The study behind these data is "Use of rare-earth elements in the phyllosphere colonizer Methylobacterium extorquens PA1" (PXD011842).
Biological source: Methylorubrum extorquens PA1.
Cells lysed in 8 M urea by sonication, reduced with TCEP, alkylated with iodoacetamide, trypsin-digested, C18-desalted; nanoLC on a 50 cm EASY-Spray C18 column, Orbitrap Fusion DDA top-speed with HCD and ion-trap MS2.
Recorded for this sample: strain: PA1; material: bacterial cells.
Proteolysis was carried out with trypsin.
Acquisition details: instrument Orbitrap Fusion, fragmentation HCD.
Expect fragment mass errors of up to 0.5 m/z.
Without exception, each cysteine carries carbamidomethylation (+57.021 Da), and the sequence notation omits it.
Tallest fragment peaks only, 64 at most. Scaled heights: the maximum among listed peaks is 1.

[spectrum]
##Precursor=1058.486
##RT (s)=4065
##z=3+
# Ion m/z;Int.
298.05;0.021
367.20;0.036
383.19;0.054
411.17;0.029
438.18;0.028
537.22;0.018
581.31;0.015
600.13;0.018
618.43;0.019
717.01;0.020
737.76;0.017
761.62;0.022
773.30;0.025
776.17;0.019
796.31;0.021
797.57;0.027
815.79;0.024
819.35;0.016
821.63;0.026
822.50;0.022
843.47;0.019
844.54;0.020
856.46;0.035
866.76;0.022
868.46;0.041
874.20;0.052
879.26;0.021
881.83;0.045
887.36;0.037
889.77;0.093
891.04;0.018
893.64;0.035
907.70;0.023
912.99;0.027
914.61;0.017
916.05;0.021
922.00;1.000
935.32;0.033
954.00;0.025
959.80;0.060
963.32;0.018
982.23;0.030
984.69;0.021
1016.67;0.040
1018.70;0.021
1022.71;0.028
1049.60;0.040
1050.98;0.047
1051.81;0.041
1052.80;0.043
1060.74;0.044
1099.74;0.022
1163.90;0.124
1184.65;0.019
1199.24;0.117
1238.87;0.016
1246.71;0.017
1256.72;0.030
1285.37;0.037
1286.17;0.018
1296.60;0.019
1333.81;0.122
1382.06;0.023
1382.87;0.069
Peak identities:
298.05: b3+
367.20: y6++
411.17: b4+
889.77: y25+++
922.00: y26+++
1163.90: y21++ or b23++
1199.24: y22++
1285.37: y24++
1333.81: y25++
1382.06: y26++
Potential peptides: {"[-17.0265]-QADLPPGDAPEGHEILTGGTRDDDAWTEAR": "fairly confident, 90%"}
Modifications: cyclisation to pyroglutamate on the N-terminus | Formula: C134H201N39O51 | Explained intensity: 51% | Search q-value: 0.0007 | Neutral mass: 3172.436 Da